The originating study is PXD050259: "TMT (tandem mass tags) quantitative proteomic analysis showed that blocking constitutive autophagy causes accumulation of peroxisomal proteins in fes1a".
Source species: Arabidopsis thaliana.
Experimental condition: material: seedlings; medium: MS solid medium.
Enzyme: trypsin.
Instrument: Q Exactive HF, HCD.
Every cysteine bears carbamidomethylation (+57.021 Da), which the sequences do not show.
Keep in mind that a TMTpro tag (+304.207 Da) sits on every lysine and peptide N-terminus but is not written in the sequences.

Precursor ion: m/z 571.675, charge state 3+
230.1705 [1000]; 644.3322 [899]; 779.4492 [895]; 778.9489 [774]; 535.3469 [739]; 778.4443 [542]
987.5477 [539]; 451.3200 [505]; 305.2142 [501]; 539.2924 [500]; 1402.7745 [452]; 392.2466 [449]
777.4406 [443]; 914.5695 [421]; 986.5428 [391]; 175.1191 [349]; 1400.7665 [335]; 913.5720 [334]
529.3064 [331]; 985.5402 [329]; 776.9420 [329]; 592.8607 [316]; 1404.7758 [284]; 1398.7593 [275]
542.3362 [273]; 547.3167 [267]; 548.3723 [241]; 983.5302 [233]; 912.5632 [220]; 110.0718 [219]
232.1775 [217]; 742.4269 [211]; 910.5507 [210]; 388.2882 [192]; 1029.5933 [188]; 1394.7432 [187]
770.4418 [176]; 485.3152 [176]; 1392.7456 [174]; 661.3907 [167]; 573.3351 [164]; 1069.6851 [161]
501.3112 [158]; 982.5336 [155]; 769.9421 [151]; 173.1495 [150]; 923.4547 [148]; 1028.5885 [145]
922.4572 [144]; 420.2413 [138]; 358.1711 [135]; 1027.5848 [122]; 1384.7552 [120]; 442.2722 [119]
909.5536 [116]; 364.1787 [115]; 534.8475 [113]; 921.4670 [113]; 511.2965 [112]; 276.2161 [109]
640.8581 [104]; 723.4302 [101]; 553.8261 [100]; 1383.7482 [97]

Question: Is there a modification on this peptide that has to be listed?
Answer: Negative.

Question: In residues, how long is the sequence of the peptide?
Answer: 7 residues in total.

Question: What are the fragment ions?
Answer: y1 at 451.3200, y4 at 1069.6851, y4++ at 535.3469, y5++ at 592.8607, y6++ at 661.3907, b1 at 392.2466, b2 at 529.3064, b3 at 644.3322, b2-H2O at 511.2965, a2 at 501.3112, H immonium at 110.0718, tag ion at 305.2142

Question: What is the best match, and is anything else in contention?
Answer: SHDGEKK (90%)

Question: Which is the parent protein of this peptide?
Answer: Dehydrin HIRD11 (HIRD11, Q9SLJ2), residues 67 to 73.

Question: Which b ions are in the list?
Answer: b1, b2 and b3.

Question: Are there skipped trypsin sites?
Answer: After K6; 1 in total.